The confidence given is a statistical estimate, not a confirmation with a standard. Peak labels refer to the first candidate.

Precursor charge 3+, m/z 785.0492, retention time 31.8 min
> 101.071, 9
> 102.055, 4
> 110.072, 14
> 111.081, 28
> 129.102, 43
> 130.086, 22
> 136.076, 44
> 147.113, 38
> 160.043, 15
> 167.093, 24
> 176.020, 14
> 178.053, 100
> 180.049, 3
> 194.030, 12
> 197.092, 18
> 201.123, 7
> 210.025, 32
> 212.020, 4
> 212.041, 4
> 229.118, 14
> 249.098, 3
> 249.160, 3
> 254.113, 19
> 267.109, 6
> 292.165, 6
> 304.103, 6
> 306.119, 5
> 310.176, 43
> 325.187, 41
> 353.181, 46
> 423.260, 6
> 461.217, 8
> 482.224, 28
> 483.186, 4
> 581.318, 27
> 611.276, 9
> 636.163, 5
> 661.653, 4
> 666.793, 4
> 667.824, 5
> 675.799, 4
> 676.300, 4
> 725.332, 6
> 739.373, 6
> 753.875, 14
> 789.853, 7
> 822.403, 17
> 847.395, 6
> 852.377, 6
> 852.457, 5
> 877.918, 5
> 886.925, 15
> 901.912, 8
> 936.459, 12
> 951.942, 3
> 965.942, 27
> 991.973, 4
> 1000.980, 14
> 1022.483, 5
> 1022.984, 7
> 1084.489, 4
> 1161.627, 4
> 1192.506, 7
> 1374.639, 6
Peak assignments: Q immonium = 101.07 | E immonium = 102.06 | H immonium = 110.07 | y1-H2O = 129.10 | y1-NH3 = 130.09 | Y immonium = 136.08 | y1 = 147.11 | b2 = 197.09 | internal VE-CO = 201.12 | internal VE = 229.12 | internal EH-H2O = 249.10 | b3 = 254.11 | internal EH = 267.11 | y2-H2O = 292.17 | y2 = 310.18 | a4 = 325.19 | b4 = 353.18 | y3 = 423.26 | b5 = 482.22 | internal EHSE = 483.19 | y9++ = 581.32 | internal PREEVQ = 739.37 | y12++ = 753.88 | y13++ = 822.40 | b8 = 847.40 | b15++ = 852.38 | y14-H2O++ = 877.92 | y14++ = 886.93 | b16++ = 901.91 | y15++ = 936.46 | b17++ = 965.94 | y16-H2O++ = 991.97 | y16++ = 1000.98 | b18++ = 1022.48 | b18++ isotope = 1022.98 | y9 = 1161.63 | b11 = 1192.51
Candidate: VN[Ammonia-loss]GVEVEHSEEPREEVQIYK
Confidence: leaning, 70%
Observed mass: 2352.126 Da

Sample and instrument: The specimen is from Macrostomum lignano. The peptides result from digestion with trypsin. Instrument: Q Exactive, HCD.